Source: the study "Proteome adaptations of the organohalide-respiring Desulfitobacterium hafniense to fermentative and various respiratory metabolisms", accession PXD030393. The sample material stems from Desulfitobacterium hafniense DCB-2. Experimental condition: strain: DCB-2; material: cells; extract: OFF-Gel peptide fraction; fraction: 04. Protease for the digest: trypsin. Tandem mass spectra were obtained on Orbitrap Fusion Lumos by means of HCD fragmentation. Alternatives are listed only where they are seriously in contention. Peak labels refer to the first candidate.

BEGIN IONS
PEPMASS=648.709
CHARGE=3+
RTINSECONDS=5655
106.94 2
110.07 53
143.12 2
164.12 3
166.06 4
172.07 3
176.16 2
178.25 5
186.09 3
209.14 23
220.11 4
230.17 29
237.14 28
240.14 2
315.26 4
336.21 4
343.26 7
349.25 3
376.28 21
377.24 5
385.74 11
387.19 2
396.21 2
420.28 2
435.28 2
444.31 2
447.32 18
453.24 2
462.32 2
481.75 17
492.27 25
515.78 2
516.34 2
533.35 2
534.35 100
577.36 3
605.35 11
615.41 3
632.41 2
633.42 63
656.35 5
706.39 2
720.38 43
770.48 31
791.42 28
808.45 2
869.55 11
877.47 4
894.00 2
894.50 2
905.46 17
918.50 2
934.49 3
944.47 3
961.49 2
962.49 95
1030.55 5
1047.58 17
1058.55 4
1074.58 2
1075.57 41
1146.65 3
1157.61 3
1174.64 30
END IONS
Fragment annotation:
376.28,y1+
447.32,y2+
534.35,y3+
633.42,y4+
770.48,y5+
385.74,y5++
869.55,y6+
435.28,y6++
377.24,b1+
492.27,b2+
605.35,b3+
720.38,b4+
791.42,b5+
905.46,b6+
962.49,b7+
1075.57,b8+
1174.64,b9+
656.35,b10++
516.34,y3-H2O+
615.41,y4-H2O+
944.47,b7-H2O+
1058.55,b8-NH3+
1157.61,b9-NH3+
349.25,a1+
577.36,a3+
877.47,a6+
934.49,a7+
1047.58,a8+
1146.65,a9+
172.07,int NG
186.09,int AN
209.14,int VH-CO
237.14,int VH
336.21,int VHV
110.07,H immonium
230.17,cleaved tag
Proposed peptide: (+229.16)-FDIDANGIVHVSAK(+229.16) (0.99)
Modified residues: a TMT 6/10/11-plex tag on the N-terminus and a TMT 6/10/11-plex tag on K14 | Intensity explained: 90% | Bonds covered: 13 of 13 | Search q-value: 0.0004 | From protein: Chaperone protein DnaK (dnaK, B8FUN4) | Species: Desulfitobacterium hafniense